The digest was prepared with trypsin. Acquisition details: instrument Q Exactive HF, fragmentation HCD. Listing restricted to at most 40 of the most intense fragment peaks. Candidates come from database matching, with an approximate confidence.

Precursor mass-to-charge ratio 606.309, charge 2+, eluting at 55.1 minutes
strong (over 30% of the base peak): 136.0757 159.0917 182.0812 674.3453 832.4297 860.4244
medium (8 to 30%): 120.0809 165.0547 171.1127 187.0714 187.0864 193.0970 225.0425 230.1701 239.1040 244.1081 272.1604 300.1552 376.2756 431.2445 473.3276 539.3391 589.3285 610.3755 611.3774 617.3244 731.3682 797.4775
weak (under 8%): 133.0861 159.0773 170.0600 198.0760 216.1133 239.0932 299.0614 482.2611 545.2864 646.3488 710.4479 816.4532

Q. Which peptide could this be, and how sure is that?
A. [TMT6plex]-GSGWGWLGY
Reliability: 90%

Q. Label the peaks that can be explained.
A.
Imm-Y	136.0757
Imm-W	159.0917
internal LG	171.1127
y1	182.0812
internal GW-CO	216.1133
tag ion	230.1701
y2	239.1040
internal GW	244.1081
b3	431.2445
a4	589.3285
b4	617.3244
a5	646.3488
b5	674.3453
a6	832.4297
b6	860.4244

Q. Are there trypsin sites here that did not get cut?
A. Zero missed sites.

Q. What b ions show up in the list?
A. b3, b4, b5 and b6.

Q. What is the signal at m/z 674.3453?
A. The ion observed at m/z 674.3453 is b5. It represents the first 5 residues (GSGWG), charge 1+.